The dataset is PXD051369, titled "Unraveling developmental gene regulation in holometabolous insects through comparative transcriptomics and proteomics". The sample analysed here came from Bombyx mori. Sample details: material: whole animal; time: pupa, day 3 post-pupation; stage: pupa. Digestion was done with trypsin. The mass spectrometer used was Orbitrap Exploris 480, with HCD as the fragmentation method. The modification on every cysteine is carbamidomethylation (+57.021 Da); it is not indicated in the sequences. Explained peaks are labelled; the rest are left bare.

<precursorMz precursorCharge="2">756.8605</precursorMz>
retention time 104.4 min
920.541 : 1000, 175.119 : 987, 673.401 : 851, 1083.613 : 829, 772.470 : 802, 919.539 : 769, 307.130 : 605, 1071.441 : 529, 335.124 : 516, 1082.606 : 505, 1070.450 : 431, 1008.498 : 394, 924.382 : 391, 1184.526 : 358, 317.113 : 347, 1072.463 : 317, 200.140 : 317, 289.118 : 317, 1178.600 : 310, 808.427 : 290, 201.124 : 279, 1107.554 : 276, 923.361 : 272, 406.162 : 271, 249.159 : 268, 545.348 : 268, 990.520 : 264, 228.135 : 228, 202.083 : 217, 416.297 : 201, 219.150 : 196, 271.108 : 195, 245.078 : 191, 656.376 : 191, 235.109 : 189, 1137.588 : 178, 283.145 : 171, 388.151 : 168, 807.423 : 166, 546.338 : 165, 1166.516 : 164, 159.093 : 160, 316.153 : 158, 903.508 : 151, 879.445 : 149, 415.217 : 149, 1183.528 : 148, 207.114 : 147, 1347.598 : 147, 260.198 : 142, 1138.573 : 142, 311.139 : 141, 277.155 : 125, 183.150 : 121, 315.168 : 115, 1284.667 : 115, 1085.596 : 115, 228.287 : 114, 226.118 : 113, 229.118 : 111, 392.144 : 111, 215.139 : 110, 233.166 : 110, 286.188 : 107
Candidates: unknown
Neutral mass: 1511.706 Da